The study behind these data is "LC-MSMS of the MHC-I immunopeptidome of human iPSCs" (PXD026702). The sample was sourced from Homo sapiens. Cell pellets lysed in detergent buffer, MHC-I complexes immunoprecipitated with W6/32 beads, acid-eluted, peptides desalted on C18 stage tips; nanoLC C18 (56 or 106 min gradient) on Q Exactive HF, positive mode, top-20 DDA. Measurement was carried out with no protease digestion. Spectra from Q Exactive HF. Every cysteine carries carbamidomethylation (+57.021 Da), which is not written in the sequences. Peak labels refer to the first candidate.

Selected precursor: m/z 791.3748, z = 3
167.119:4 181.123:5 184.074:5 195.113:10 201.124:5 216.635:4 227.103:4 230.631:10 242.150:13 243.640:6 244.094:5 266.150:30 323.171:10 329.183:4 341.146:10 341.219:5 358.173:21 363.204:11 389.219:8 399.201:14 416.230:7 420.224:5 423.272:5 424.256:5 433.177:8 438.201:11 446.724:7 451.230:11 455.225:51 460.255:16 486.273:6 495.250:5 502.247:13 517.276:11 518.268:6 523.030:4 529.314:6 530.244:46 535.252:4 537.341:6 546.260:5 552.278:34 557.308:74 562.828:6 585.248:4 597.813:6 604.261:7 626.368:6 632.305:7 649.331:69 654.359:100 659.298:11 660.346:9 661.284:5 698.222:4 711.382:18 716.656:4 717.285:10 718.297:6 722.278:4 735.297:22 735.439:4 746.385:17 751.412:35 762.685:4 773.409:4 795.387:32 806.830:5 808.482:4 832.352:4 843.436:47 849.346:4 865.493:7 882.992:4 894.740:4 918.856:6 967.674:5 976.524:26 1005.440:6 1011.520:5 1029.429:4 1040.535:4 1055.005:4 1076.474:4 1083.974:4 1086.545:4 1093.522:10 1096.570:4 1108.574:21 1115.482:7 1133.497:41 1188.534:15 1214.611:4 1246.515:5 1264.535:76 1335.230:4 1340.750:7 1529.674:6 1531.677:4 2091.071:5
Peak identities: y3 at 358.173 | y4 at 455.225 | y5 at 552.278 | y6 at 649.331 | y7 at 746.385 | y8 at 843.436 | y10 at 1011.520 | y11 at 1108.574 | b7 at 604.261 | b8 at 735.297 | b9 at 832.352 | b11 at 1076.474 | b12 at 1133.497 | b13 at 1264.535 | b16 at 1529.674 | y2-NH3 at 244.094 | y3-NH3 at 341.146 | y4-NH3 at 438.201 | y5-NH3 at 535.252 | y6-NH3 at 632.305 | b8-H2O at 717.285 | b12-H2O at 1115.482 | b13-H2O at 1246.515 | internal PPA at 266.150 | internal PPQ at 323.171 | internal PPAP at 363.204 | internal PPPP at 389.219 | internal PPFG at 399.201 | internal PPPQ at 420.224 | internal PPAPP at 460.255 | internal PPPPP at 486.273 | internal PPPPQ at 517.276 | internal PPFGM at 530.244 | internal PPAPPP at 557.308
What it could be:
* MGMGVAGMPPFGMPPAPPPPPPQN	99%
Molecular formula: C107H162N26O27S4
Calculated mass: 2371.0986 Da
Matched intensity: 56%
Bonds covered: 13 of 23
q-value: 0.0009
Protein's organism: Homo sapiens
Observed mass: 2371.103 Da